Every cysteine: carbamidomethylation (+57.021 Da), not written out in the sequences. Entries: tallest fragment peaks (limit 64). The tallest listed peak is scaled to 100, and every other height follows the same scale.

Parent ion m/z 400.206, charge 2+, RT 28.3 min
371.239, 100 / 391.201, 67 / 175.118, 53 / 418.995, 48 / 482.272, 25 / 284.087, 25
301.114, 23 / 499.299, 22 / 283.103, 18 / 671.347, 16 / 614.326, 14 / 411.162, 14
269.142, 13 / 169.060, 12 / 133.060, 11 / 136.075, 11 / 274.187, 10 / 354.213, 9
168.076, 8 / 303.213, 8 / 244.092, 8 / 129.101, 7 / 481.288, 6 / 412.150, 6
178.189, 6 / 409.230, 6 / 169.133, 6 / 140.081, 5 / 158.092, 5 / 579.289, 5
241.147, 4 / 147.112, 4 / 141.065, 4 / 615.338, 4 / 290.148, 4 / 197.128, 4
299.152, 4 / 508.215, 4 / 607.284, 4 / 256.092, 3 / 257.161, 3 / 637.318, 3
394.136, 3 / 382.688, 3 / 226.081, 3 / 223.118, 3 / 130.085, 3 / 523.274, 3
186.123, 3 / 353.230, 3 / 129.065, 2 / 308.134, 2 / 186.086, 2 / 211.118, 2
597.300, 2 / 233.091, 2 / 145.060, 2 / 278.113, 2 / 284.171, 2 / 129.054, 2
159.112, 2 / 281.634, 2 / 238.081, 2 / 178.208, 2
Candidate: QGDQPVR [confident]
PTMs: none; Molecular formula: C32H54N12O12; Calculated mass: 798.3984 Da; Source protein: Sarcoplasmic/endoplasmic reticulum calcium ATPase 3 (ATP2A3, Q93084); Taxon: Homo sapiens; Measured neutral mass: 798.397 Da; Order not fixed by the main ion series: none
Ion assignments: y1 175.118; y2 274.187; y3 371.239; y4 499.299; y5 614.326; y6 671.347; b2 186.086; b3 301.114; y2-NH3 257.161; y3-H2O 353.230; y3-NH3 354.213; y4-H2O 481.288; y4-NH3 482.272; y5-NH3 597.300; y5-NH3^2 299.152; b2-H2O 168.076; b2-NH3 169.060; b3-H2O 283.103; b3-NH3 284.087; b4-H2O 411.162; b4-NH3 412.150; b5-H2O 508.215; b6-H2O 607.284; a2 158.092; precursor-H2O^2 391.201; internal PV-CO 169.133; internal PV 197.128; internal DQ 244.092

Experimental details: Taxonomy: Homo sapiens. Sample conditions: material: hemodialysis membrane eluate; clinical group: end stage renal disease; treatment: hemodialysis; extract: chaotropic buffer elution; method: Orbitrap Fusion Lumos. Proteolysis: trypsin. Fragmentation by HCD.